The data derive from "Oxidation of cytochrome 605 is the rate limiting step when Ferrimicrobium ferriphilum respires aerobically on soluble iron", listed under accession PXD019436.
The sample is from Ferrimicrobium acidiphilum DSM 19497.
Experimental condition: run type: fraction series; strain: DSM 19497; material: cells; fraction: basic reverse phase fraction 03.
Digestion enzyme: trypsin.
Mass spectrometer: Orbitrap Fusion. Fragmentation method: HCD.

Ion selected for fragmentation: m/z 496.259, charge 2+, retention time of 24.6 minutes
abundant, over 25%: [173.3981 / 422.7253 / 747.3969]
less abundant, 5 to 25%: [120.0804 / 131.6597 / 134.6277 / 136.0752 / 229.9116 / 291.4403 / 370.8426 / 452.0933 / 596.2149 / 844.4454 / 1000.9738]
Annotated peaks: 747.3969 is y7 | 844.4454 is y8 +P | 422.7253 is y8++ | 120.0804 is immonium F
Likeliest peptide: FPETAEVAK
Estimated probability: 90%
Other candidates: nothing close
Mods: none
Elemental formula: C45H70N10O15
Calculated mass: 990.5022 Da
Share of listed intensity explained: 39%
Source protein: Thioredoxin (trxA1, A0A0D8FWZ9)
Observed mass: 990.503 Da
Order taken from the database: E3-K9